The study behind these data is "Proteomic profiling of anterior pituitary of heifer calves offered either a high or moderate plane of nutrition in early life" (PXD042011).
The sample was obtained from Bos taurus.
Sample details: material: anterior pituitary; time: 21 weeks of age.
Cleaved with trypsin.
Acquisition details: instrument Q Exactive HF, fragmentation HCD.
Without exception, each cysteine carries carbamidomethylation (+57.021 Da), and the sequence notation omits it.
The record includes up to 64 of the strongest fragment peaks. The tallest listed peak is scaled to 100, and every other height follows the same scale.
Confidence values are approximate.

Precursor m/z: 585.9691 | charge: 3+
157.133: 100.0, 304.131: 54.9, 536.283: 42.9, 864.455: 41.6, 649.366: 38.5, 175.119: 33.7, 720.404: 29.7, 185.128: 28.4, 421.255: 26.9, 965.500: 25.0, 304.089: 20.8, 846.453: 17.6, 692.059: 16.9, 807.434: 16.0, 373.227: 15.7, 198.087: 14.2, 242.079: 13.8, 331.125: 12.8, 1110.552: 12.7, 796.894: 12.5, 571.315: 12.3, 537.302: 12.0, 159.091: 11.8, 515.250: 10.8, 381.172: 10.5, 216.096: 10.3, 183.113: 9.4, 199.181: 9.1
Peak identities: a2 (157.133); y4 (536.283); y8 (864.455); y5 (649.366); y1 (175.119); y6 (720.404); b2 (185.128); y3 (421.255); y9 (965.500); y8-H2O (846.453); y7 (807.434); int GSA-H2O (198.087); int DGSA (331.125); y10-H2O (1110.552); b6 (515.250); int GSA (216.096)
Putative peptide: ALDGSALYTGSALDFVR (very high)
Formula: C78H122N20O26
Calculated monoisotopic mass: 1754.8839 Da
Matched intensity: 70%
Cleavages seen: 10 of 16
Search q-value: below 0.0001
Protein match: Collagen alpha-3(VI) chain (COL6A3, E1BB91)
Residues: 516-532
Observed mass: 1754.885 Da